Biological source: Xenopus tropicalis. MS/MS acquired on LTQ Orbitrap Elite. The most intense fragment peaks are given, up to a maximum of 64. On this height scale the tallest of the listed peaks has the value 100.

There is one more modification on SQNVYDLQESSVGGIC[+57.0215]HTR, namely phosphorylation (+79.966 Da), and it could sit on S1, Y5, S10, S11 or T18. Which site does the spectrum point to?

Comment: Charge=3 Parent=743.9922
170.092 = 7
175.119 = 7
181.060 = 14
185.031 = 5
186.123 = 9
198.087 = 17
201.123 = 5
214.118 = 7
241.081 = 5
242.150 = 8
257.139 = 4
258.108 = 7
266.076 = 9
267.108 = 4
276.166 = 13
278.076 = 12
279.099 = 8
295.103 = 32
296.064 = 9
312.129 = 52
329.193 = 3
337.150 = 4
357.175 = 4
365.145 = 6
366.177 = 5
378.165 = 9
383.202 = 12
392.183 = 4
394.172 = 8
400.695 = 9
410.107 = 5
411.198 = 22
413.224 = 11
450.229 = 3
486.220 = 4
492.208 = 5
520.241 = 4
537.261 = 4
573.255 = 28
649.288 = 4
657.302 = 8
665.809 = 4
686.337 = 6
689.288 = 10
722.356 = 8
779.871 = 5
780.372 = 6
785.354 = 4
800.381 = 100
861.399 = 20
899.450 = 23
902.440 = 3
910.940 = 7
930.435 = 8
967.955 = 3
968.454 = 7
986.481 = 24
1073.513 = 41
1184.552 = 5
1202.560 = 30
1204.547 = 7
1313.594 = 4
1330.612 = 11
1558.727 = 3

The signal assigned to b2 at 296.064, y15(2+) at 861.399 and y16(2+) at 910.940 is compatible with S1 and not with Y5. Placement on S1 fits y15(2+) at 861.399, y10 at 1073.513 and y11 at 1202.560; placement on S10 does not. Compatible with y9 at 986.481, y10 at 1073.513 and y11 at 1202.560: S1. Not compatible: S11. Modified at S1: S[+79.9663]QNVYDLQESSVGGIC[+57.0215]HTR.

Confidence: 99%
Peak annotations: y7 at 800.381, b3-98 at 312.129, y10 at 1073.513, y11 at 1202.560, y4 at 573.255, y9 at 986.481, y8 at 899.450, b4-98 at 411.198, y15(2+) at 861.399, b2-98 at 198.087, y2 at 276.166, y3 at 413.224, y12 at 1330.612, b6-98 at 689.288, internal VYD at 378.165, b2 at 296.064, internal NV-28 at 186.123, y7(2+) at 400.695, b8-98 at 930.435, y12-17(2+) at 657.302, internal LQ at 242.150, y13(2+) at 722.356, internal YD at 279.099, internal NV at 214.118, y1 at 175.119, y17(2+) M+1 at 968.454, internal QE at 258.108, y16(2+) at 910.940, y5 at 686.337, y14(2+) M+1 at 780.372, b3 at 410.107, y14(2+) at 779.871, y11-18 at 1184.552, internal NVYD at 492.208, y10(2+) at 537.261, internal DLQ at 357.175, y12(2+) at 665.809, y7-17(2+) at 392.183, internal YDLQ at 520.241, y12-17 at 1313.594, internal DLQE at 486.220, y8(2+) at 450.229, y14 at 1558.727, y17(2+) at 967.955